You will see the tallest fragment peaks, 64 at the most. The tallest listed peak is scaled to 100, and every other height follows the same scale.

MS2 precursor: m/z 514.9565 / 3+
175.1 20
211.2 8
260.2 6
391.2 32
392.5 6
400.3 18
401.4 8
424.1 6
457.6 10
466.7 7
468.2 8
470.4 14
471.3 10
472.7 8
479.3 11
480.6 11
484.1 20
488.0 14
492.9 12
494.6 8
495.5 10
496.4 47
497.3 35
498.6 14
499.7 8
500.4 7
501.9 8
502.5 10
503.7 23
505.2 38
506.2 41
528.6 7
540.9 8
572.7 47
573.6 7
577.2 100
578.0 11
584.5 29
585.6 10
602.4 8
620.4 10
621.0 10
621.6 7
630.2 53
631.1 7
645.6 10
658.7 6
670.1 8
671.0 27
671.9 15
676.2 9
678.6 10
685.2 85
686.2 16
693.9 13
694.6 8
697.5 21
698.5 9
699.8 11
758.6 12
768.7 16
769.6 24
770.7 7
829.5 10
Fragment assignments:
| m/z | ion |
|---|---|
| 175.1 | y1 |
| 391.2 | y3 |
| 506.2 | y4 |
| 424.1 | y7++ |
| 480.6 | y8++ |
| 572.7 | y10++ |
| 630.2 | y11++ |
| 400.3 | b3 |
| 584.5 | b5 |
| 697.5 | b6 |
| 768.7 | b7 |
| 577.2 | b10++ |
| 620.4 | b11++ |
| 685.2 | b12++ |
| 585.6 | b5 isotope |
| 698.5 | b6 isotope |
Match: (cam)-ARDLALAIRDSER
ID confidence: 65%

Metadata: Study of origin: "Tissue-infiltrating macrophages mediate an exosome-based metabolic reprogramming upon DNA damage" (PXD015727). Biological source: Mus musculus. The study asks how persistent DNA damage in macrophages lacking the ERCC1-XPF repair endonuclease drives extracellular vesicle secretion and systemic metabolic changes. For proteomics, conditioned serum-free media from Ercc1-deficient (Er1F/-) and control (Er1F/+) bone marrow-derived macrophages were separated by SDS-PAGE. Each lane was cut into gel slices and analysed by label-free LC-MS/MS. Sample details: run type: fraction series; material: bone marrow-derived macrophage conditioned medium; medium: serum-free medium; time: 24 hours culture; extract: SDS-PAGE gel slices, in-gel trypsin digest. Digest: trypsin. The instrument was LTQ Orbitrap. Fragments were measured at unit resolution, so match them within 0.5 m/z.